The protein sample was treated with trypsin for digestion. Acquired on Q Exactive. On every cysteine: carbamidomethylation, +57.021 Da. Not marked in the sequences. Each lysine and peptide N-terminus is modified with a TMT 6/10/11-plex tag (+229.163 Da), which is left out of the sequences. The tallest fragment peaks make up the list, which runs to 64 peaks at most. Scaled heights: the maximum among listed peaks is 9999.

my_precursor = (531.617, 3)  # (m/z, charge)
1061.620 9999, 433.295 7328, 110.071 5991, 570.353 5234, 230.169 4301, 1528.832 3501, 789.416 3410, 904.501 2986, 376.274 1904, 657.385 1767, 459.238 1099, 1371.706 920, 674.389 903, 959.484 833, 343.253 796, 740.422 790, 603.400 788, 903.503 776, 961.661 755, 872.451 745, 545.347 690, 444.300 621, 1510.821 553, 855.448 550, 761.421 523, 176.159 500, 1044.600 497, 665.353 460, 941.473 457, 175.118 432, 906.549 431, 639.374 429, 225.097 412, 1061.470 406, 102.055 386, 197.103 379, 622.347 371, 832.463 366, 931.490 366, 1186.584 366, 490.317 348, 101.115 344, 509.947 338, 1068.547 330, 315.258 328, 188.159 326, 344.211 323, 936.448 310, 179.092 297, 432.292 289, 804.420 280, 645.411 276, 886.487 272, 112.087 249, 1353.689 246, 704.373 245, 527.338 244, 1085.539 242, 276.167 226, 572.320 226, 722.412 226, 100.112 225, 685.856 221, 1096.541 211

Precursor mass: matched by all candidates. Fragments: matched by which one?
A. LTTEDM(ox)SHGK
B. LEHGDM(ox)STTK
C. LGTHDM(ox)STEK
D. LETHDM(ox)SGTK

Pick A, LTTEDM(ox)SHGK. Looking at matched b and y ions, we get 11 for A, 2 for B, 2 for C and 2 for D.

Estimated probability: 99%
Ions assigned:
376.274,y1
433.295,y2
570.353,y3
657.385,y4
804.420,y5
343.253,b1
444.300,b2
545.347,b3
674.389,b4
789.416,b5
936.448,b6
639.374,y4-H2O
740.422,y5-CH4SO
855.448,y6-CH4SO
1085.539,y8-CH4SO
1186.584,y9-CH4SO
527.338,b3-H2O
872.451,b6-CH4SO
959.484,b7-CH4SO
1096.541,b8-CH4SO
315.258,a1
761.421,a5
197.103,internal SH-CO
225.097,internal SH
102.055,imm E
110.071,imm H
230.169,whole tag